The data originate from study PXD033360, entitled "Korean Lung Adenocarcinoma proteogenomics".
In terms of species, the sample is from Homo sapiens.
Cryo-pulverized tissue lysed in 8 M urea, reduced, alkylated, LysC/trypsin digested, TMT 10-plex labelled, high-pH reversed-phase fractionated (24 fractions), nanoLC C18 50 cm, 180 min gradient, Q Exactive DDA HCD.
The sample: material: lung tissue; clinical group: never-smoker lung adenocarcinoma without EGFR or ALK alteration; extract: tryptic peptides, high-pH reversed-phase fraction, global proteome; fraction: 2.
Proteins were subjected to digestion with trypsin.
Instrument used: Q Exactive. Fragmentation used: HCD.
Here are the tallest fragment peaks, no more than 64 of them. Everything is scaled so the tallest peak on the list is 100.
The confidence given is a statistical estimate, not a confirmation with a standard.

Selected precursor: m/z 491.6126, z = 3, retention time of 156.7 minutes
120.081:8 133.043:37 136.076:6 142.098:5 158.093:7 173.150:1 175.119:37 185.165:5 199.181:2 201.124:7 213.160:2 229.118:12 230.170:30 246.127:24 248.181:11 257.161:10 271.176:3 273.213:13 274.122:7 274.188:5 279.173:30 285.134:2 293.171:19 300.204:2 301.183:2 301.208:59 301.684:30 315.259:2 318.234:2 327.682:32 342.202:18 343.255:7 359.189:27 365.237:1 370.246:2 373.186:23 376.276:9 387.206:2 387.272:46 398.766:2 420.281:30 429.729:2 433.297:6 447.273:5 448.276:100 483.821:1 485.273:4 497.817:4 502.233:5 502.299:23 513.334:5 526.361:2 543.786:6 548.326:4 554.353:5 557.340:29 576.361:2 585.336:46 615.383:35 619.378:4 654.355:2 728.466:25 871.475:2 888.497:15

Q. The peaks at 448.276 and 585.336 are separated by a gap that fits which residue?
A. The interval measures 137.060 and matches histidine (H), residue mass 137.059.

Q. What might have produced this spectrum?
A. (+229.16)-AFHC(+57.02)LLDLVR
Confidence: 99%

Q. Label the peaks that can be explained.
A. imm F 120.08 | imm C(cam) 133.04 | y1-NH3 158.09 | y1 175.12 | internal-LV-CO 185.17 | internal-LD-CO 201.12 | internal-LV 213.16 | internal-LD 229.12 | tag ion 230.17 | internal-C(+57.02)L-CO 246.13 | y2-NH3 257.16 | a1 273.21 | internal-C(+57.02)L 274.12 | y2 274.19 | internal-FH 285.13 | b3^2+ 293.17 | b1 301.21 | internal-LLD 342.20 | y3-NH3 370.25 | b4^2+ 373.19 | internal-C(+57.02)LL 387.21 | y3 387.27 | a2 420.28 | b5^2+ 429.73 | b2 448.28 | y4-NH3 485.27 | internal-C(+57.02)LLD 502.23 | y4 502.30 | b7^2+ 543.79 | a3 557.34 | b3 585.34 | y5 615.38 | y6 728.47 | y7-NH3 871.48 | y7 888.50

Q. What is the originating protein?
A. Protein MON2 homolog (MON2, Q7Z3U7), residues 488 to 497.